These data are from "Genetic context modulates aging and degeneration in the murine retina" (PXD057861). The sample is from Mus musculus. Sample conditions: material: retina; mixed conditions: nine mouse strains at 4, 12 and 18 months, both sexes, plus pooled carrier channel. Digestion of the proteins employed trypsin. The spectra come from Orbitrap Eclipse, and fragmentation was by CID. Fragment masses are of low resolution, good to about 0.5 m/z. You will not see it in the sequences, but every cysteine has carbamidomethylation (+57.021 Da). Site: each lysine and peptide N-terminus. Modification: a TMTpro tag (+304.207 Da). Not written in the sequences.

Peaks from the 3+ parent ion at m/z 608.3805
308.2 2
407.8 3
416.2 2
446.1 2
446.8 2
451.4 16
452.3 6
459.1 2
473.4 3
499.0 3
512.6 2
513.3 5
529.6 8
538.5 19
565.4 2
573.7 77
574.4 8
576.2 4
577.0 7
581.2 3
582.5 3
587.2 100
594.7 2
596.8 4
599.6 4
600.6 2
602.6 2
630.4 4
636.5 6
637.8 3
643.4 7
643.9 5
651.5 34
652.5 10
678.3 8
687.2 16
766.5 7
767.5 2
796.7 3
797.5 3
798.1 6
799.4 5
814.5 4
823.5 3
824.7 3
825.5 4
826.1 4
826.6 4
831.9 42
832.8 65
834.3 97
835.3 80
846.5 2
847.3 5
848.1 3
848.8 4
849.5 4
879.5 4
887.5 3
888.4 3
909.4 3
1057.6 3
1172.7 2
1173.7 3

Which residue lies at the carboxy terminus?
The residue is lysine (K).

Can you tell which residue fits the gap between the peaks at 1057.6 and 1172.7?
Subtraction gives 115.1, which matches the residue mass of aspartate (D) (115.0).

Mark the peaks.
451.4 is y1, 452.3 is y1 iso1, 529.6 is b6^2, 538.5 is y2, 574.4 is b2, 587.2 is b7^2, 643.4 is b8^2, 651.5 is y3, 652.5 is y3 iso1, 678.3 is b9-H2O^2 or b9-NH3^2, 687.2 is b9^2, 766.5 is y4, 767.5 is y4 iso1, 814.5 is b4-NH3, 879.5 is y5, 1057.6 is b6, 1172.7 is b7

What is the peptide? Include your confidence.
1. LREQILDLSK - high, 99%